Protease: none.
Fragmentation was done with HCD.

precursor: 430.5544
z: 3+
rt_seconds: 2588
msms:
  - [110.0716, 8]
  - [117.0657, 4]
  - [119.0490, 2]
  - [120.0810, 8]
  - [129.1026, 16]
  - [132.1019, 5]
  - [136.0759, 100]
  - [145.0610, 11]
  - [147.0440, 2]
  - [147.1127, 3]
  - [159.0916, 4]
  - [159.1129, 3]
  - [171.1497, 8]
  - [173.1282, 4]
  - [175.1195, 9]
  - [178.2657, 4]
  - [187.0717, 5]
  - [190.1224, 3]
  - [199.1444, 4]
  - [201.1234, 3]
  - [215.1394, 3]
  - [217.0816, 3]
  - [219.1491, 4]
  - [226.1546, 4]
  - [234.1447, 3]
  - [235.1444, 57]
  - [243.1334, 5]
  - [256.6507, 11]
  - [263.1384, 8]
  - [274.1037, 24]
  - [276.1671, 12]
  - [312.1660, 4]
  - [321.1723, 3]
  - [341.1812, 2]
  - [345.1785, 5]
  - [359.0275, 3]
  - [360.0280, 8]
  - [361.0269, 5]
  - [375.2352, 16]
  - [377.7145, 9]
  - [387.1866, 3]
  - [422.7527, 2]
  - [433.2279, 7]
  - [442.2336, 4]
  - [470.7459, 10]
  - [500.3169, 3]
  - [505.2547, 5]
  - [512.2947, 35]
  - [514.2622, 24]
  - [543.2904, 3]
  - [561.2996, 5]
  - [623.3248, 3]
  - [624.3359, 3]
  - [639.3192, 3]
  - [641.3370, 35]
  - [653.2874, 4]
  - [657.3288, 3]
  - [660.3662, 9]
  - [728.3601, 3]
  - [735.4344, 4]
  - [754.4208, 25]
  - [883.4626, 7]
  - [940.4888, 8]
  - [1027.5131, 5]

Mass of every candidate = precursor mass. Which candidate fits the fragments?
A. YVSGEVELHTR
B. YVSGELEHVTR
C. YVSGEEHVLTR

B, YVSGELEHVTR. Tally of matched b and y ions: 11 for A, 16 for B and 11 for C.

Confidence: 99%
Interpreted peaks: 110.0716 is imm H, 117.0657 is internal SG-CO, 136.0759 is imm Y, 145.0610 is internal SG, 173.1282 is internal VT-CO, 175.1195 is y1, 187.0717 is internal GE, 201.1234 is internal VT, 215.1394 is internal EL-CO, 235.1444 is a2, 243.1334 is internal EL, 256.6507 is y4²⁺, 263.1384 is b2, 274.1037 is internal SGE, 276.1671 is y2, 312.1660 is y5-H2O²⁺, 321.1723 is y5²⁺, 375.2352 is y3, 377.7145 is y6²⁺, 387.1866 is internal SGEL, 433.2279 is y7-H2O²⁺, 442.2336 is y7²⁺, 470.7459 is y8²⁺, 505.2547 is y9-H2O²⁺, 512.2947 is y4, 514.2622 is y9²⁺, 623.3248 is y5-H2O, 641.3370 is y5, 754.4208 is y6, 883.4626 is y7, 940.4888 is y8, 1027.5131 is y9